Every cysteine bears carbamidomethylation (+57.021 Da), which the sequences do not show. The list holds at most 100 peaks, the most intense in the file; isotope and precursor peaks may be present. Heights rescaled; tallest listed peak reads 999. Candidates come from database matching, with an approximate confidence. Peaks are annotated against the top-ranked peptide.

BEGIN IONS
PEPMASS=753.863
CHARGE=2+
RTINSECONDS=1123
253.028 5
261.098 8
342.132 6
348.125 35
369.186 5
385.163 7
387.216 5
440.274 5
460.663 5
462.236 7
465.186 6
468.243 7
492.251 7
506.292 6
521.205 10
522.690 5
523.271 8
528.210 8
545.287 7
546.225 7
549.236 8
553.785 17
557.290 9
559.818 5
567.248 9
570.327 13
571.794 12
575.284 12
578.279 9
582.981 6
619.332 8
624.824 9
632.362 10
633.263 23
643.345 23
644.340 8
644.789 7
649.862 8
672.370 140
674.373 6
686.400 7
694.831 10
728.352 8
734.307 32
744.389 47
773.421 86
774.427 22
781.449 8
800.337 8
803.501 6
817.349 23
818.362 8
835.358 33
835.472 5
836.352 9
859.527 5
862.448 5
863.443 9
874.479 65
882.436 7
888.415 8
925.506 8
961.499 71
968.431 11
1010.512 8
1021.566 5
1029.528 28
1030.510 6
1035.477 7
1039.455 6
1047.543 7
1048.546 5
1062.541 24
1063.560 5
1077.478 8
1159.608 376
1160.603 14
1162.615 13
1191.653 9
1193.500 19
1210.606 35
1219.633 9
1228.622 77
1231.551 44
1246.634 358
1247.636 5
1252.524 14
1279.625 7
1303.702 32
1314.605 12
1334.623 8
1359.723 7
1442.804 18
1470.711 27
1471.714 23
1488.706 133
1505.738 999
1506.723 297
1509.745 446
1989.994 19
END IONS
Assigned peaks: y11 at 1159.608, y12 at 1246.634, p at 1506.723, y6 at 672.370, y7 at 773.421, y12-H2O at 1228.622, y9 at 961.499, y8 at 874.479, b12 at 1231.551, b3 at 348.125, b8 at 835.358, b7 at 734.307, y10 at 1062.541, b8-H2O at 817.349, b6 at 633.263, y7+i at 774.427, y11+i at 1160.603, y11-NH3(2+) at 571.794, b13-H2O at 1314.605, b5-H2O at 528.210, y10-NH3(2+) at 523.271, b5 at 546.225, y4 at 462.236, y7(2+) at 387.216, y12+i at 1247.636
First choice: MESPTSTTPLN(+0.98)ATR
Match confidence: 90%
PTMs: deamidation on N11
Calculated mass: 1505.7032 Da
Cleavages seen: 9 of 13

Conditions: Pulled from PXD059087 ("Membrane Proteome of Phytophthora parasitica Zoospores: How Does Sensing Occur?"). The sample was obtained from Phytophthora nicotianae. Sample details: material: zoospore flagella membrane fraction; time: zoospore stage; medium: V8 liquid medium, then 2% water agar for 7 days, zoospores released in water; extract: membrane-enriched (Mem-PER), SDS-PAGE gel band in-gel tryptic digest. Peptides were generated by digestion with trypsin. MS/MS acquired on timsTOF Pro.